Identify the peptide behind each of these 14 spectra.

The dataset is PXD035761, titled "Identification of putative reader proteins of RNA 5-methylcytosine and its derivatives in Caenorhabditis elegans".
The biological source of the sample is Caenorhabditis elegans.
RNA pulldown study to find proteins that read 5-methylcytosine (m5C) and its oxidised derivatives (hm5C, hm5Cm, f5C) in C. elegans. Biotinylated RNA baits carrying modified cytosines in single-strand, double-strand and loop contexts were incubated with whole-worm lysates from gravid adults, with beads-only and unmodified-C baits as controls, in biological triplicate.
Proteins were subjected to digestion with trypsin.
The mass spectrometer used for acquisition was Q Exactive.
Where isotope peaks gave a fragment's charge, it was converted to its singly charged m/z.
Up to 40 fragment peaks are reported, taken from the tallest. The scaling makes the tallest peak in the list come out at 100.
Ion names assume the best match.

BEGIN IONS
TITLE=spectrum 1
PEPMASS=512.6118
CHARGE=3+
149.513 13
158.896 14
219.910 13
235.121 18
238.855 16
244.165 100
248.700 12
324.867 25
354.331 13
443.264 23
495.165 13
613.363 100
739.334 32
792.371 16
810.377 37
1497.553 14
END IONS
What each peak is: [(244.165, "y(2)"), (443.264, "y(4)"), (613.363, "y(6)"), (235.121, "b(2)"), (739.334, "b(6)"), (810.377, "b(7)"), (792.371, "b(7)-H2O")]
Candidate sequences:
  HPELFDALGIAQPK (high)
Precursor error: -0.5 ppm
Matched intensity: 71%

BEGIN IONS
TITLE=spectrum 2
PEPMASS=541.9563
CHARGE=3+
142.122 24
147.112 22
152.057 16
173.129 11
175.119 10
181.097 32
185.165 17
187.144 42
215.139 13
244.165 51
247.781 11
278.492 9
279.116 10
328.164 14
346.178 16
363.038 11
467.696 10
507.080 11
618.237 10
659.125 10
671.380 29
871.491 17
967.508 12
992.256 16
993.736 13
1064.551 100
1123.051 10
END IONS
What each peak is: [(147.112, "y(1)"), (244.165, "y(2)"), (1064.551, "y(9)"), (215.139, "b(2)"), (187.144, "a(2)"), (328.164, "internal PTF-H2O"), (346.178, "internal PTF")]
Candidate sequences:
  LTPTFPPNFEVHPK (high)
Precursor error: +0.9 ppm
Matched intensity: 47%

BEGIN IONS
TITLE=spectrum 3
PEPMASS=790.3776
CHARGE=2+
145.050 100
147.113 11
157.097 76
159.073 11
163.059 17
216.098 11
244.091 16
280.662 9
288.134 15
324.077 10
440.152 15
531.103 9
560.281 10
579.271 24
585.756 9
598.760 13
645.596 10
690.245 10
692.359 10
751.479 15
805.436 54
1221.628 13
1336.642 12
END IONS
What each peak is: [(579.271, "y(5)"), (692.359, "y(6)"), (805.436, "y(7)"), (1221.628, "y(11)"), (1336.642, "y(12)"), (244.091, "b(2)"), (216.098, "a(2)")]
Candidate sequences:
  NEDTDTVLIDTTSR (high)
Precursor error: +2.1 ppm
Matched intensity: 29%

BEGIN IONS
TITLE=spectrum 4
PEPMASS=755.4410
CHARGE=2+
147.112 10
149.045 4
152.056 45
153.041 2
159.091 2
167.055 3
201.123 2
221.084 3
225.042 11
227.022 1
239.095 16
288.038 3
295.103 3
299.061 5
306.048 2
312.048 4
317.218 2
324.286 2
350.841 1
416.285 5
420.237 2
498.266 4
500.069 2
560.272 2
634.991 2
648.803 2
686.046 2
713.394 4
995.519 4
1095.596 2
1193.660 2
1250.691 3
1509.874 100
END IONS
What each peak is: [(147.112, "y(1)"), (317.218, "y(3)"), (416.285, "y(4)"), (713.394, "b(7)"), (995.519, "b(10)"), (498.266, "b(10)(2+)"), (1193.660, "b(12)"), (1250.691, "b(13)"), (1509.874, "prec")]
Candidate sequences:
  SRGGILEPNAVVGIK (high)
Precursor error: -0.0 ppm
Matched intensity: 52%

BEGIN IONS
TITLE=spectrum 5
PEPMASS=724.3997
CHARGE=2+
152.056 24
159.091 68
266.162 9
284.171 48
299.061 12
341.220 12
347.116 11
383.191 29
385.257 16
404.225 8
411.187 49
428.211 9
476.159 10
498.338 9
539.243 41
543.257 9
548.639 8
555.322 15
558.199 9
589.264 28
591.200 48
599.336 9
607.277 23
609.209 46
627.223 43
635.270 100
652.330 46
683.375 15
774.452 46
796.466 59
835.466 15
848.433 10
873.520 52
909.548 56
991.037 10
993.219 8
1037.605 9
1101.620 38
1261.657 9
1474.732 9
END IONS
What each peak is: [(284.171, "y(2)"), (555.322, "y(5)"), (683.375, "y(6)"), (796.466, "y(7)"), (909.548, "y(8)"), (1037.605, "y(9)"), (411.187, "b(4)"), (539.243, "b(5)"), (652.330, "b(6)"), (266.162, "y(2)-H2O"), (383.191, "a(4)"), (428.211, "internal DALQ")]
Candidate sequences:
  (-17.03)-QDALQLLQSAIHK (very high)
Precursor error: +1.2 ppm
Matched intensity: 36%

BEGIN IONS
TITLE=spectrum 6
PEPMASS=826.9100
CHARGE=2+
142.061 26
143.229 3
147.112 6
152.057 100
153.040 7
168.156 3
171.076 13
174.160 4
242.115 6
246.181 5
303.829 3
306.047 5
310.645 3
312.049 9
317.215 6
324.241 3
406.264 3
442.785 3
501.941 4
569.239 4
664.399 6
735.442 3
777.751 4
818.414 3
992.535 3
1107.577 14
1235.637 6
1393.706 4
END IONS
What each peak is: [(147.112, "y(1)"), (246.181, "y(2)"), (317.215, "y(3)"), (664.399, "y(6)"), (735.442, "y(7)"), (992.535, "y(9)"), (1107.577, "y(10)"), (1235.637, "y(11)"), (1393.706, "y(13)"), (171.076, "b(2)-H2O"), (242.115, "b(3)-H2O")]
Candidate sequences:
  STAGTQDQEAFSLAVK (very high)
Precursor error: +0.1 ppm
Matched intensity: 29%

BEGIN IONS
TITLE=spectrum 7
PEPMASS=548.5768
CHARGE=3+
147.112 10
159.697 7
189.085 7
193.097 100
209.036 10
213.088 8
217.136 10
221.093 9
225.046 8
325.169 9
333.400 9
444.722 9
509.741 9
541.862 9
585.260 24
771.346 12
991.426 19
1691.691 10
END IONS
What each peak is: [(147.112, "y(1)"), (585.260, "y(5)"), (771.346, "y(6)"), (991.426, "y(8)"), (221.093, "b(2)"), (193.097, "a(2)"), (189.085, "internal ST")]
Candidate sequences:
  GYSTMLGYWADHDK (high)
Precursor error: -0.0 ppm
Matched intensity: 65%

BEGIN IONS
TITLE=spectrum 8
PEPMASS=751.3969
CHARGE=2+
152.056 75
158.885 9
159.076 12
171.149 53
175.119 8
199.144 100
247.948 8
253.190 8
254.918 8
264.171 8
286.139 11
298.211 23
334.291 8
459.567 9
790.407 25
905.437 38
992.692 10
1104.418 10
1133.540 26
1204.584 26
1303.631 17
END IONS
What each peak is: [(790.407, "y(9)"), (905.437, "y(10)"), (1133.540, "y(12)"), (1204.584, "y(13)"), (1303.631, "y(14)"), (199.144, "b(2)"), (298.211, "b(3)"), (171.149, "a(2)"), (286.139, "internal VAD")]
Candidate sequences:
  VVVADLDSGNAAATAK (high)
Precursor error: +0.6 ppm
Matched intensity: 65%

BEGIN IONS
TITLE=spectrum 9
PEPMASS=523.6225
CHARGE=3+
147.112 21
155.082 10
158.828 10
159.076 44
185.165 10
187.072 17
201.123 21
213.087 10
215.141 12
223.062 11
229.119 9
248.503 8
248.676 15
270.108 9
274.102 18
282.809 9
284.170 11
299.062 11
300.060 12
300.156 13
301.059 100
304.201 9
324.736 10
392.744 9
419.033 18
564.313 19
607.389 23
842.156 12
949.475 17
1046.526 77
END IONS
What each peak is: [(147.112, "y(1)"), (187.072, "b(2)"), (300.156, "b(3)"), (1046.526, "b(10)"), (159.076, "a(2)")]
Candidate sequences:
  ADLTSTKEVTFTKK (high)
Precursor error: -0.0 ppm
Matched intensity: 30%

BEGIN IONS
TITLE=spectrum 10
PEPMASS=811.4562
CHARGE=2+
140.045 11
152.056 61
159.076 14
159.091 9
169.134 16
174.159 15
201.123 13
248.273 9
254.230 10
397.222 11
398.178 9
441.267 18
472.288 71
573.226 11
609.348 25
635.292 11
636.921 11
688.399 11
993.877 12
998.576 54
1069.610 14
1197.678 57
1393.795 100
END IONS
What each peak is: [(472.288, "y(4)"), (609.348, "y(5)"), (998.576, "y(8)"), (1069.610, "y(9)"), (1197.678, "y(11)"), (1393.795, "y(13)"), (688.399, "y(13)-H2O(2+)"), (201.123, "a(2)")]
Candidate sequences:
  DLPVGAAYLLHPSLR (high)
Precursor error: -0.6 ppm
Matched intensity: 60%

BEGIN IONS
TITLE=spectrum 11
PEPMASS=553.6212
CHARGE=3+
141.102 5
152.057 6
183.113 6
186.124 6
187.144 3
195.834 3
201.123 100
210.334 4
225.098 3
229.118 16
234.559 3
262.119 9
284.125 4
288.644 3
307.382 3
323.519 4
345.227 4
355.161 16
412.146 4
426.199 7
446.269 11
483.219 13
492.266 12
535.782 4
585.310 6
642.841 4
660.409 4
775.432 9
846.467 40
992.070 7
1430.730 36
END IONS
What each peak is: [(345.227, "y(3)"), (446.269, "y(4)"), (660.409, "y(6)"), (775.432, "y(7)"), (846.467, "y(8)"), (492.266, "y(9)(2+)"), (535.782, "y(10)(2+)"), (585.310, "y(11)(2+)"), (1430.730, "y(13)"), (229.118, "b(2)"), (201.123, "a(2)"), (225.098, "internal SH"), (262.119, "internal FN")]
Candidate sequences:
  DLFNVSHADITTVAR (very high)
Precursor error: -0.4 ppm
Matched intensity: 72%

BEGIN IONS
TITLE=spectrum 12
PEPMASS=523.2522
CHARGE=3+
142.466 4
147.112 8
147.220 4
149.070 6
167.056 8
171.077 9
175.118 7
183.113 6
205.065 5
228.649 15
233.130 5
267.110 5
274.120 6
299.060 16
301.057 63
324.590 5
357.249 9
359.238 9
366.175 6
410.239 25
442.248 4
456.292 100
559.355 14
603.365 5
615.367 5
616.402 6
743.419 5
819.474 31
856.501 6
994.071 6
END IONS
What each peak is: [(175.118, "y(1)"), (359.238, "y(3)"), (456.292, "y(4)"), (228.649, "y(4)(2+)"), (603.365, "y(5)"), (274.120, "b(2)")]
Candidate sequences:
  LC(+57.02)ESDVSSSFPALR (high)
Precursor error: -0.0 ppm
Matched intensity: 35%

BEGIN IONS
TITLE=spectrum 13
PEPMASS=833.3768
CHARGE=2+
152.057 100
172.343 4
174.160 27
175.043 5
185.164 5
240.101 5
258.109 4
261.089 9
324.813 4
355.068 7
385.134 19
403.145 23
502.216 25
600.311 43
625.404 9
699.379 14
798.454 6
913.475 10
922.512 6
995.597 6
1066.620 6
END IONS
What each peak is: [(600.311, "y(6)"), (699.379, "y(7)"), (798.454, "y(8)"), (913.475, "y(9)"), (261.089, "b(2)"), (258.109, "internal AEG")]
Candidate sequences:
  MEETDFDVVPAEGAR (high)
Precursor error: +2.3 ppm
Matched intensity: 26%

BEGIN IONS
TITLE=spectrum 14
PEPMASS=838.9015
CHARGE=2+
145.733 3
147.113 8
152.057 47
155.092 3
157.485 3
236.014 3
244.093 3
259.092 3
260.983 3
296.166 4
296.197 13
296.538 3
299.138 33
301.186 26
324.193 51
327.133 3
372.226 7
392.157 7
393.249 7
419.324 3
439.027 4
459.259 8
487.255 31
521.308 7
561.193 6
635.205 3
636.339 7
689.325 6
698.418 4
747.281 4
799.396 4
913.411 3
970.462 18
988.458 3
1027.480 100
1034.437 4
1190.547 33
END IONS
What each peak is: [(147.113, "y(1)"), (393.249, "y(3)"), (521.308, "y(4)"), (636.339, "y(5)"), (799.396, "y(6)"), (970.462, "y(8)"), (1027.480, "y(9)"), (1190.547, "y(10)"), (324.193, "b(3)"), (487.255, "b(4)"), (689.325, "b(6)-H2O"), (296.197, "a(3)"), (459.259, "a(4)"), (244.093, "internal DQ"), (299.138, "internal YY-CO"), (327.133, "internal YY"), (392.157, "internal YGGN")]
Candidate sequences:
  (-17.03)-QLVYYGGNYDQFVK (very high)
Precursor error: +0.1 ppm
Matched intensity: 71%